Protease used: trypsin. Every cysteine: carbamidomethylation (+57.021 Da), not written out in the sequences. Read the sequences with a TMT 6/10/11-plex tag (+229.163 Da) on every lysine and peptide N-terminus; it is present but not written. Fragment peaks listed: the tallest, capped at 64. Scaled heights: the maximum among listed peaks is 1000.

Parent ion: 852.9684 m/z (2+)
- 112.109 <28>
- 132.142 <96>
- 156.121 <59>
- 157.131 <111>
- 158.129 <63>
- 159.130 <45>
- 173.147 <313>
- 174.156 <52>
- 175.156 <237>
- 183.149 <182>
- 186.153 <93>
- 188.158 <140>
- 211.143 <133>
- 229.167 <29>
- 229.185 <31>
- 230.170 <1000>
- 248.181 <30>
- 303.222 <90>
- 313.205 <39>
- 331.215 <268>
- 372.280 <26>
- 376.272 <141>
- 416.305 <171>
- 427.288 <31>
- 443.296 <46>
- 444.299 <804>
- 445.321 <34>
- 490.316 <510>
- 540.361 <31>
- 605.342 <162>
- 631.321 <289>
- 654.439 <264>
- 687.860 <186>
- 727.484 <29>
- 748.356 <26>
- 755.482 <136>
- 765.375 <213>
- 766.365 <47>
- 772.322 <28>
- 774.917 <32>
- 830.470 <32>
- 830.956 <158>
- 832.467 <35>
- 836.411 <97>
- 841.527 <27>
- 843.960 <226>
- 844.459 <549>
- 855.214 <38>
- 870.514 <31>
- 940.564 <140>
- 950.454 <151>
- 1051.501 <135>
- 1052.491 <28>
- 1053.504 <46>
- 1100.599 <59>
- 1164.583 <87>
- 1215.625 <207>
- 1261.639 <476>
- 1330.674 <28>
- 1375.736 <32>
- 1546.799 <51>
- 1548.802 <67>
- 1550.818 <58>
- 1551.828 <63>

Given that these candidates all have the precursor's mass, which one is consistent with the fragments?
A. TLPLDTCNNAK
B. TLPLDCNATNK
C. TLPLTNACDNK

Answer: C
Matched ions (b and y): 10 for A, 11 for B and 18 for C.

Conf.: very strong
Assigned peaks:
| m/z | ion |
|---|---|
| 183.149 | internal LP-CO |
| 211.143 | internal LP |
| 230.170 | whole tag |
| 303.222 | a1 |
| 331.215 | b1 |
| 376.272 | y1 |
| 416.305 | a2 |
| 444.299 | b2 |
| 490.316 | y2 |
| 605.342 | y3 |
| 631.321 | y9(2+) |
| 654.439 | b4 |
| 687.860 | y10(2+) |
| 727.484 | a5 |
| 748.356 | y4-NH3 |
| 755.482 | b5 |
| 765.375 | y4 |
| 836.411 | y5 |
| 843.960 | prec-H2O(2+) |
| 844.459 | prec-NH3(2+) |
| 940.564 | b7 |
| 950.454 | y6 |
| 1051.501 | y7 |
| 1100.599 | b8 |
| 1164.583 | y8 |
| 1215.625 | b9 |
| 1261.639 | y9 |